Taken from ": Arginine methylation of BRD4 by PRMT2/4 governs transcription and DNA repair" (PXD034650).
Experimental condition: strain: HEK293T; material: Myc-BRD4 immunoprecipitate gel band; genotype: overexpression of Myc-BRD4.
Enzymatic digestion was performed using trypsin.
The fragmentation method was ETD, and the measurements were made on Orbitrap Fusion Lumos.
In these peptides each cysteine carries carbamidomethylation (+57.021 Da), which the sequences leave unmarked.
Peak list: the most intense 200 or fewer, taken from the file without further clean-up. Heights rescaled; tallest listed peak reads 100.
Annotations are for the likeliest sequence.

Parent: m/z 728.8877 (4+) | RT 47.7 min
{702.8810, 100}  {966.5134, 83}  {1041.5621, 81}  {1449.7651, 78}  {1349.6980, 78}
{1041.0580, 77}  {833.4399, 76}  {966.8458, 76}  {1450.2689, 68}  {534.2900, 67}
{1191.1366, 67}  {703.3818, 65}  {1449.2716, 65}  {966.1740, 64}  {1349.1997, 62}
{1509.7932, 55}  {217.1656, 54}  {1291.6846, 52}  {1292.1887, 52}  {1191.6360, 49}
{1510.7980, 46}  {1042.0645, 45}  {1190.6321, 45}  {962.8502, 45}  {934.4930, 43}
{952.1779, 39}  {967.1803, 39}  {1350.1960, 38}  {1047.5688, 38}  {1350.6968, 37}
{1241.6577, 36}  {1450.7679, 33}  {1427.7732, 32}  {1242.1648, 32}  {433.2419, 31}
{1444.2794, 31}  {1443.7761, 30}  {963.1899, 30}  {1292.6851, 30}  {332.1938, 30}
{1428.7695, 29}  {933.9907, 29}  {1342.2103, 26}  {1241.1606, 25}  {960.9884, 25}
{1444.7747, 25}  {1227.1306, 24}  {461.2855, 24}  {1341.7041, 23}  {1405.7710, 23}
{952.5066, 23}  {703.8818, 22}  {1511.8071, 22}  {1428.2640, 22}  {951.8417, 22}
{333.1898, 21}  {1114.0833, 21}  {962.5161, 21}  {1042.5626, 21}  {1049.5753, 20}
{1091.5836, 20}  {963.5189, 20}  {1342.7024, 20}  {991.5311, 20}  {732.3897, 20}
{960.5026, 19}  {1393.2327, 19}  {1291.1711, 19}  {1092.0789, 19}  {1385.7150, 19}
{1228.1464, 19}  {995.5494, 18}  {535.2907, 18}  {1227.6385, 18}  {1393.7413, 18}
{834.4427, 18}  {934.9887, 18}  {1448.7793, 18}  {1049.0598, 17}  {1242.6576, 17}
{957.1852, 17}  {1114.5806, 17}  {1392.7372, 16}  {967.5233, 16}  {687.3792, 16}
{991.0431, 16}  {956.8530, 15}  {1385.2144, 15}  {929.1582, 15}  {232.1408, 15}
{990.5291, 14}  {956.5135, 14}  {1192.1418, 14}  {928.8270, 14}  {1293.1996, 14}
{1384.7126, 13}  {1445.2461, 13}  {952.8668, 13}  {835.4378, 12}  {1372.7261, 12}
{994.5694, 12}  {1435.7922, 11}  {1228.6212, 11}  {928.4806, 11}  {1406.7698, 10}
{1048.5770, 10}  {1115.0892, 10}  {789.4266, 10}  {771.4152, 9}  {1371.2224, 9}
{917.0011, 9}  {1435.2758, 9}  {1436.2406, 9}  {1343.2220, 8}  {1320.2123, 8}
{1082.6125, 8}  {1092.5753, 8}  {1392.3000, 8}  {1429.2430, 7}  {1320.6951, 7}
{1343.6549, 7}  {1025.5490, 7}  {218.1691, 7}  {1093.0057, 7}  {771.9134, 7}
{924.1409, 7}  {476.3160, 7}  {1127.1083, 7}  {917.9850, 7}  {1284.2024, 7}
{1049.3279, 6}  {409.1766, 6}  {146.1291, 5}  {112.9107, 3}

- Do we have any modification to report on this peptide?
  No modification to report.

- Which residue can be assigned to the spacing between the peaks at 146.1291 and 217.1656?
  The distance between the peaks is 71.0365, which fits the residue mass of alanine (A), 71.0371.

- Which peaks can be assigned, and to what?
  - z2, 232.1408
- z3, 333.1898
- z4, 461.2855
- z6, 687.3792
- z9, 994.5694
- z13^2+, 702.8810
- z14^2+, 771.4152
- z17^2+, 933.9907
- z18^2+, 990.5291
- z19^2+, 1041.0580
- z20^2+, 1091.5836
- z22^2+, 1190.6321
- z23^2+, 1241.1606
- z24^2+, 1291.6846
- z25^2+, 1349.1997
- z26^2+, 1384.7126
- c1, 146.1291
- c2, 217.1656
- c3, 332.1938
- c4, 433.2419
- c5, 534.2900
- c7, 732.3897
- c8, 833.4399
- c9, 934.4930
- c10, 1047.5688
- c13, 1372.7261
- c14, 1509.7932
- c21^2+, 1114.0833
- c23^2+, 1227.1306
- c24^2+, 1291.1711
- c25^2+, 1341.7041
- c26^3+, 928.4806
- z10+H, 1082.6125
- c2 isotope, 218.1691
- c5 isotope, 535.2907
- z13^2+ isotope, 703.3818
- z13^2+ 2nd isotope, 703.8818
- z14^2+ isotope, 771.9134
- c8 isotope, 834.4427
- z19^2+ isotope, 1041.5621
- z19^2+ 2nd isotope, 1042.0645
- z19^2+ 3rd isotope, 1042.5626
- c10 isotope, 1048.5770
- z20^2+ isotope, 1092.0789
- z20^2+ 2nd isotope, 1092.5753
- c21^2+ isotope, 1114.5806
- c21^2+ 2nd isotope, 1115.0892
- z22^2+ isotope, 1191.1366
- z22^2+ 2nd isotope, 1191.6360
- z22^2+ 3rd isotope, 1192.1418
- c23^2+ isotope, 1227.6385
- c23^2+ 2nd isotope, 1228.1464
- z23^2+ isotope, 1241.6577
- z23^2+ 2nd isotope, 1242.1648
- z23^2+ 3rd isotope, 1242.6576
- z24^2+ isotope, 1292.1887
- z24^2+ 2nd isotope, 1292.6851
- c25^2+ isotope, 1342.2103
- c25^2+ 2nd isotope, 1342.7024
- z25^2+ isotope, 1349.6980
- z25^2+ 2nd isotope, 1350.1960
- z25^2+ 3rd isotope, 1350.6968
- z26^2+ isotope, 1385.2144
- z26^2+ 2nd isotope, 1385.7150
- c14 isotope, 1510.7980
- c14 2nd isotope, 1511.8071

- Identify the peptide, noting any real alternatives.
  #1 KADTTTPTTIDPIHEPPSLPPEPKTTK (prob. 99%)